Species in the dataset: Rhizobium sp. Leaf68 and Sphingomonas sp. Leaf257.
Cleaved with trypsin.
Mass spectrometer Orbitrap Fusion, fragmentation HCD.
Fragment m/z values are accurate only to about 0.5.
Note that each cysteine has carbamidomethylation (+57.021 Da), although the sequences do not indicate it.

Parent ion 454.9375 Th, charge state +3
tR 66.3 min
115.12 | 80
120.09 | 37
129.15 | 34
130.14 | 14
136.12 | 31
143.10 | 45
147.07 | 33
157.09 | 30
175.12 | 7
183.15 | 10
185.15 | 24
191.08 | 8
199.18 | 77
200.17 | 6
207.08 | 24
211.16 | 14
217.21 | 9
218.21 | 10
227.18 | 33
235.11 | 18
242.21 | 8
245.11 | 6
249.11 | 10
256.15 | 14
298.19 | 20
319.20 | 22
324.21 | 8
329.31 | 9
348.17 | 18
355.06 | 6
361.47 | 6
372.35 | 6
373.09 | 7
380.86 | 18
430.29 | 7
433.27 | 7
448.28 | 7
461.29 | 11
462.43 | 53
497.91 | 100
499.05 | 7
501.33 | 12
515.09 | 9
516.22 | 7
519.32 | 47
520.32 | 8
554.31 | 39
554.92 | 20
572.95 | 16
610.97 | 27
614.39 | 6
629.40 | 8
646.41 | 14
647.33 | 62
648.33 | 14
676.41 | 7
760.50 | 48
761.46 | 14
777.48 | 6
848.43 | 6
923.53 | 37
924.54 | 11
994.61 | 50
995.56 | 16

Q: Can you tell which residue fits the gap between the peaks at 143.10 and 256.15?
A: The observed gap, 113.05, agrees with the residue mass of leucine or isoleucine (L/I), 113.08.

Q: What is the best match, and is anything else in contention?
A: AALIAYLKAETAK 0.99

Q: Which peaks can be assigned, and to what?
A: a2 = 115.12, y1-H2O = 129.15, immonium Y = 136.12, b2 = 143.10, y1 = 147.07, b4++ = 185.15, y2 = 218.21, b3 = 256.15, y3 = 319.20, y6++ = 324.21, y7++ = 380.86, y4-H2O = 430.29, y4 = 448.28, y8++ = 462.43, y9++ = 497.91, y5-H2O = 501.33, y5 = 519.32, y5 M+1 = 520.32, y10++ = 554.31, y11++ = 610.97, y6-H2O = 629.40, y12++ = 646.41, y6 = 647.33, y6 M+1 = 648.33, y7 = 760.50, y7 M+1 = 761.46, y8 = 923.53, y8 M+1 = 924.54, y9 = 994.61, y9 M+1 = 995.56

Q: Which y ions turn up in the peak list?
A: y1, y2, y3, y4, y5, y6, y7, y8, y9, y10, y11 and y12.

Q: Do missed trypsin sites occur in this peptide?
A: missed=1; after K8.

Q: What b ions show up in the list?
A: b2, b3 and b4.